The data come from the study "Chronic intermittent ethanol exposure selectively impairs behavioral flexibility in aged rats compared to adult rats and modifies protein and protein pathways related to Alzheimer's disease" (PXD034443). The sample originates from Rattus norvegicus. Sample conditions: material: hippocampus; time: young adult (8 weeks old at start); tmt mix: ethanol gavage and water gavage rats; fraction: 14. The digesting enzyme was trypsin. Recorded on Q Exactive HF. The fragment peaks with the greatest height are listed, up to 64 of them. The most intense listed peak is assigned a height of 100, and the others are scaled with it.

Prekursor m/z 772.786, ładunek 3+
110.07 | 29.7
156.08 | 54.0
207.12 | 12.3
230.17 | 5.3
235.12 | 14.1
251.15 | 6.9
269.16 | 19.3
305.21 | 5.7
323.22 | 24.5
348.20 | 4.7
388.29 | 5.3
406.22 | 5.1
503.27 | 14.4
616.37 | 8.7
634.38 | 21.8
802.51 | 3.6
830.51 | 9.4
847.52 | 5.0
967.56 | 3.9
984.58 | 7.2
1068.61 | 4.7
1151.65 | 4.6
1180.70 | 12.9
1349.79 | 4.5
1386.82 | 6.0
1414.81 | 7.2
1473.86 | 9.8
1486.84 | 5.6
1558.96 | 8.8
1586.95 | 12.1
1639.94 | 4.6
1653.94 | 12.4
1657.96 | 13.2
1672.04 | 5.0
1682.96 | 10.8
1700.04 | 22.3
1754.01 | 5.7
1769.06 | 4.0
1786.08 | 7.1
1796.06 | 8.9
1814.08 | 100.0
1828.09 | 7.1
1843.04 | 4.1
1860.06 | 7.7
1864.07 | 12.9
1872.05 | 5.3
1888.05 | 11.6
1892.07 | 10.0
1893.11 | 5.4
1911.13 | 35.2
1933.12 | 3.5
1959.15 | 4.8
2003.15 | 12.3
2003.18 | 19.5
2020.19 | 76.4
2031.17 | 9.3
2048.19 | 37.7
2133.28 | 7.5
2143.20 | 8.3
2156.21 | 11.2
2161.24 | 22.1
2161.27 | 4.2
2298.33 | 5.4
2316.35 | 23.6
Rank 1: [TMTpro]-NSK[TMTpro]PVHTTILNPHIH (prob. 0.98)
PTMs: a TMTpro tag on the N-terminus and a TMTpro tag on K3; Elemental formula: C92[13C]14H172N26[15N]4O27; Explained intensity: 62%; Source protein: Calcium/calmodulin-dependent protein kinase type II subunit alpha (Camk2a, P11275); Protein positions: 406-420; Species: Rattus norvegicus; Termini: one end was not made by the enzyme; Residues the ladder does not order: N1-T8
Peak annotations: 1814.08 is b11; 2020.19 is a13; 156.08 is y1; 2048.19 is b13; 1911.13 is b12; 110.07 is imm. H; 2316.35 is parent; 1700.04 is b10; 269.16 is y2; 503.27 is y4; 235.12 is PH internal; 207.12 is PH-CO internal; 1586.95 is b9; 1473.86 is b8; 2031.17 is b13-NH3; 1796.06 is b11-H2O; 1558.96 is a9; 2133.28 is a14; 1786.08 is a11; 251.15 is y2-H2O; 305.21 is tag ion; 1893.11 is b12-H2O; 406.22 is y3; 1672.04 is a10; 348.20 is PHI internal; 2161.27 is b14